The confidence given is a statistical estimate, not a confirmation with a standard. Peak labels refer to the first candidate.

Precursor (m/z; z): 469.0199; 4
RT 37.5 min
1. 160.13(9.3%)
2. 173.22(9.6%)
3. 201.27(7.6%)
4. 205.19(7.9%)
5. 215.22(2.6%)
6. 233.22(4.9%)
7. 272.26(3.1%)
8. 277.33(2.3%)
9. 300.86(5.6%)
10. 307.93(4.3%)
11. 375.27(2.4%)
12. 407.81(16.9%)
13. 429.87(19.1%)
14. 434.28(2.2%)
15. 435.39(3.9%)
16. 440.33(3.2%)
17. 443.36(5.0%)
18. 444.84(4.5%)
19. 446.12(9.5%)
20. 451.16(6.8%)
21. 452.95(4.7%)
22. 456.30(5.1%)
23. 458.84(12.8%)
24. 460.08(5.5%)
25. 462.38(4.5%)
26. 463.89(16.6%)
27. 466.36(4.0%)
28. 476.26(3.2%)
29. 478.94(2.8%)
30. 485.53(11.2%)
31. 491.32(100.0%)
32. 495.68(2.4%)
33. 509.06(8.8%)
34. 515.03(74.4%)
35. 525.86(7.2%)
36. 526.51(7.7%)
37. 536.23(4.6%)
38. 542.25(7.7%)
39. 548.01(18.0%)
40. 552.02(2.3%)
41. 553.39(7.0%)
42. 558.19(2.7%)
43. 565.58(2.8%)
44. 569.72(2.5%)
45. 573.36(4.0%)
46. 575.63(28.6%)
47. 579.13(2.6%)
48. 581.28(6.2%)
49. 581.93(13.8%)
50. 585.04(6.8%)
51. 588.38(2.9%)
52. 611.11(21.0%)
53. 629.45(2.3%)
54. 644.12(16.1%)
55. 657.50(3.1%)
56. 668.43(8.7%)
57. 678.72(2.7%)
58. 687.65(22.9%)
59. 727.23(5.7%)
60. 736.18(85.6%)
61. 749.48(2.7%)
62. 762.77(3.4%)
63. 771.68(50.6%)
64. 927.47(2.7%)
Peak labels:
- y4, 456.30
- y5 +P, 553.39
- y8^2+ +RKN, 476.26
- y9^2+ +V, 525.86
- y10^2+ +V, 575.63
- y11^2+ +H, 644.12
- y11^3+, 429.87
- y12^2+ +S, 687.65
- y12^3+, 458.84
- y13^2+ +P, 736.18
- y13^3+, 491.32
- y14^2+ +A, 771.68
- y14^3+, 515.03
- y15^3+ +V, 548.01
- b2 +MT, 233.22
- a2, 205.19
Best hit: MTVAPSHVVRKNPPLAR (confident)
Molecular formula: C82H141N27O21S
Monoisotopic mass: 1872.0516 Da
Explained intensity: 62%
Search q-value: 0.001
Protein match: Microtubule-associated protein RP/EB family member 3 isoform X1 (MAPRE3, A0ABM5F8L7)
Location: 175-191
Species: Pogona vitticeps

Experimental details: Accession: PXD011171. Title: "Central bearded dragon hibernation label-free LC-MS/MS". Species: Pogona vitticeps. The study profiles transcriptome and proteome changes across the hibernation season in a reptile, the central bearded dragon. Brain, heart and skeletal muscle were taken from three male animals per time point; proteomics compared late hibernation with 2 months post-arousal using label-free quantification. Proteolysis: trypsin. What were the spectra measured on? Orbitrap Fusion Lumos. MS2 resolution: low (0.5 m/z tolerance).